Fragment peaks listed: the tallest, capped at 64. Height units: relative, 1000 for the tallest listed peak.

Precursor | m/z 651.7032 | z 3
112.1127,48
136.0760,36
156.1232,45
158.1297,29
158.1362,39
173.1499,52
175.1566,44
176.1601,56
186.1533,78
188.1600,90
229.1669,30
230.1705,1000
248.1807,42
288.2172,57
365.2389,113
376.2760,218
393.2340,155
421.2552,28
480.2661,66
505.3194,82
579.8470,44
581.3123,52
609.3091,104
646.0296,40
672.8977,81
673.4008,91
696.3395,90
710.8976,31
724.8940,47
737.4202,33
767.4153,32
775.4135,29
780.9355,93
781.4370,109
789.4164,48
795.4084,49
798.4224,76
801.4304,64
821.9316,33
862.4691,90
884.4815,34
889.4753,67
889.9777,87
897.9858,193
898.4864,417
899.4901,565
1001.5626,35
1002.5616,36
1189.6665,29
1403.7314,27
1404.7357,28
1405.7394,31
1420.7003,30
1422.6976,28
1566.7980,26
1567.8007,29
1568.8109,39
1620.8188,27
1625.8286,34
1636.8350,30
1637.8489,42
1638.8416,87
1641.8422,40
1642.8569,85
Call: (tmt)-YSESVK(tmt)D(-h2o)AQEK(tmt), probability 85%
Elemental formula: C78[13C]12H144N17[15N]3O27; Precursor mass error: +2.8 ppm; Intensity explained: 47%; Cleavages seen: 8 of 10; From protein: Tropomyosin beta chain (Tpm2, P58774); Residues: 60-70; Observed mass: 1952.088 Da; Order not shown by the fragments: D7-Q9
Fragment assignments: 376.2760 y1, 505.3194 y2, 801.4304 y5, 579.8470 y6^2, 672.8977 y8^2, 737.4202 y9^2, 780.9355 y10^2, 393.2340 b1, 480.2661 b2, 609.3091 b3, 696.3395 b4, 795.4084 b5, 724.8940 b9^2, 789.4164 b10^2, 365.2389 a1, 581.3123 a3, 767.4153 a5, 646.0296 p-NH3^3, 136.0760 imm(Y), 230.1705 whole tag, 673.4008 y8^2+i, 781.4370 y10^2+i

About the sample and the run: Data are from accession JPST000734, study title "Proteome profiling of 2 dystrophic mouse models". The material is from Mus musculus. Proteins were cut into peptides with trypsin. Fragment spectra were generated by HCD and measured on Q Exactive.